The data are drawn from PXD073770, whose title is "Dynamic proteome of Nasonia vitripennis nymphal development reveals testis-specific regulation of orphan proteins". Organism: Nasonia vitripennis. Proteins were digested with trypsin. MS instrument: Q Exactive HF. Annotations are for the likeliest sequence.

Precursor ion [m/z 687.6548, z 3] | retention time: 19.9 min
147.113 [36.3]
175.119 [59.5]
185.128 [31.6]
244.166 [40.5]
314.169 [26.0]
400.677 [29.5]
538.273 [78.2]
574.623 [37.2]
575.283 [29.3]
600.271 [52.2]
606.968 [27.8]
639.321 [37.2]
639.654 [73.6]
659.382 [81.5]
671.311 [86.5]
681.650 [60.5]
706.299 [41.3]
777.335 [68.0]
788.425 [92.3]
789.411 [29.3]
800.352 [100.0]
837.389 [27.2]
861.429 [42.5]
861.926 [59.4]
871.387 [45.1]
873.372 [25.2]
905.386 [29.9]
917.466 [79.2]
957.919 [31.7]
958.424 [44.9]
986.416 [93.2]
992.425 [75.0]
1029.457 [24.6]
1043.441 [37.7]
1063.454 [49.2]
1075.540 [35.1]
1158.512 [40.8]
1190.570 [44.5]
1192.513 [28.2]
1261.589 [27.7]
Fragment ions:
y1 +K	147.113
y6	659.382
y7 +E	788.425
y8 +E	917.466
y10 +GT	1075.540
y10^2+	538.273
y11 +D	1190.570
y12 +A	1261.589
b5	600.271
b6 +A	671.311
b7 +E	800.352
b7^2+	400.677
b8 +A	871.387
b9 +D	986.416
b10 +G	1043.441
b18^2+	957.919
a9	958.424
p-18^3+	681.650
Match: GREEQAEADGTEEGERVAK - secure
PTMs: none | Error: +0.9 ppm | Intensity explained: 54% | Bond coverage: 10 of 18 | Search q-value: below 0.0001 | Measured neutral mass: 2059.943 Da | Order taken from the database: G1-Q5, G14-A18